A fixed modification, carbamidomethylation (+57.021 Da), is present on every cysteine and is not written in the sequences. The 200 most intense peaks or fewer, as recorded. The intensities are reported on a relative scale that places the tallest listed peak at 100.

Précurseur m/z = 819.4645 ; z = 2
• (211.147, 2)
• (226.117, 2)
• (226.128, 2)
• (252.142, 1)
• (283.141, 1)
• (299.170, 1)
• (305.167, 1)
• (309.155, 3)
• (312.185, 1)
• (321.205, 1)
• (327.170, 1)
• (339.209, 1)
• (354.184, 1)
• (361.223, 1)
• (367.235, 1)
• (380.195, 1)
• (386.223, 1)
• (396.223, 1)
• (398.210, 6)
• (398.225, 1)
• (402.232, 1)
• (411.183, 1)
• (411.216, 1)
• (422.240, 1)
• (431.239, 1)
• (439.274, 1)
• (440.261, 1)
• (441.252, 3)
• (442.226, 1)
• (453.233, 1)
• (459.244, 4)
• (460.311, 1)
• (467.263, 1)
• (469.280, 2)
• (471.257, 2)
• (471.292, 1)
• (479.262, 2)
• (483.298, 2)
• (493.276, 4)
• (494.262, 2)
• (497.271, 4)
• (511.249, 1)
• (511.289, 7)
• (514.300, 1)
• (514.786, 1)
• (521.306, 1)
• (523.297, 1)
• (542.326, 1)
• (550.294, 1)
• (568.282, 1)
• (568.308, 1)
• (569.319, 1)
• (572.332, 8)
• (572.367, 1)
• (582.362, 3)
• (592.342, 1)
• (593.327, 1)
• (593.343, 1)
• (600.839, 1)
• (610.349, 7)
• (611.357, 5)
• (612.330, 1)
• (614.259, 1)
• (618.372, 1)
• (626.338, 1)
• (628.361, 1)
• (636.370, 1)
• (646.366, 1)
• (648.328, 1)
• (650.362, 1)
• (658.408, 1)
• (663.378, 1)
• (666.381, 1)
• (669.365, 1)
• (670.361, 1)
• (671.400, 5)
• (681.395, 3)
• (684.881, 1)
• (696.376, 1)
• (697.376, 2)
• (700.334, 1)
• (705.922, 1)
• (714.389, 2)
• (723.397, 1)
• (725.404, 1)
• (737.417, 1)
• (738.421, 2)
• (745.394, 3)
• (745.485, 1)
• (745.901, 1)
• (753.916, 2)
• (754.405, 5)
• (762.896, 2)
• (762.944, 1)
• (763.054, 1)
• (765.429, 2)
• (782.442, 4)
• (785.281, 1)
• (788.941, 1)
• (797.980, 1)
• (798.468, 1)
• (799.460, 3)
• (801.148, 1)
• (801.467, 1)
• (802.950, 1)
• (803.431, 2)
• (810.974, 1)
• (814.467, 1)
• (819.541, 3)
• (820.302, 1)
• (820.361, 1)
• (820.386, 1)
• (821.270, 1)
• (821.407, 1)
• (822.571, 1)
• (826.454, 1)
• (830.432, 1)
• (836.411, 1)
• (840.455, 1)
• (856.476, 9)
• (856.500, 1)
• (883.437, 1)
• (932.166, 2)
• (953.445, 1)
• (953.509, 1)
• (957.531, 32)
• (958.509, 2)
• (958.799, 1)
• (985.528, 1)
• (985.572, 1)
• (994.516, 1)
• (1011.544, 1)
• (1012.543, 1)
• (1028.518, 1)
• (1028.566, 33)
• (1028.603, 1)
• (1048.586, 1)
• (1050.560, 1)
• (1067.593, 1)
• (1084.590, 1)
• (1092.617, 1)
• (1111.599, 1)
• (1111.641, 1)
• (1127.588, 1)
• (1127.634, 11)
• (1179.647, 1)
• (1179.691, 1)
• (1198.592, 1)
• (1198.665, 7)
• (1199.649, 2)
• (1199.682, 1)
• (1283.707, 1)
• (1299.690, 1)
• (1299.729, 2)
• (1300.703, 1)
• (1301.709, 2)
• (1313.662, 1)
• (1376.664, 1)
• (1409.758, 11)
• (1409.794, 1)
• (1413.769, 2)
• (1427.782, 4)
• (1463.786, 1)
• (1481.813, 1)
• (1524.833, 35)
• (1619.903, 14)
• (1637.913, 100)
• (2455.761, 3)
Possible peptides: {"LPQTAVATGQVLFHR": 0.99}
Chemical formula: C74H120N22O20; Precursor mass error: +5.8 ppm; Share of listed intensity explained: 70%; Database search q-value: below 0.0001; Precursor neutral mass: 1636.914 Da
Assignments: y3 at 459.24, y4 at 572.33, y5 at 671.40, y6 at 799.46, y7 at 856.48, y8 at 957.53, y8(2+) at 479.26, y9 at 1028.57, y9(2+) at 514.79, y10 at 1127.63, y11 at 1198.67, y12 at 1299.73, y12(2+) at 650.36, y13 at 1427.78, y13(2+) at 714.39, y14 at 1524.83, b2 at 211.15, b3 at 339.21, b5 at 511.29, b6 at 610.35, b7 at 681.40, b8 at 782.44, b12 at 1179.69, b14 at 1463.79, y3-NH3 at 442.23, y9-NH3 at 1011.54, y13-H2O at 1409.76, y14-H2O(2+) at 753.92, y14-NH3(2+) at 754.41, b4-H2O at 422.24, b5-H2O at 493.28, b5-NH3 at 494.26, b6-H2O at 592.34, b6-NH3 at 593.33, b7-H2O at 663.38, b8-NH3 at 765.43, b11-H2O at 1048.59, b14-H2O(2+) at 723.40, a6 at 582.36, p at 1637.91, int. PQ at 226.12, int. PQTAV at 497.27, int. PQTAVA at 568.31, b6 M+1 at 611.36, y9-NH3 M+1 at 1012.54

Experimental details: Biological source: Adineta vaga. Experimental condition: material: whole animal soluble protein extract. Proteins were proteolysed with trypsin. Acquisition was done on timsTOF Pro.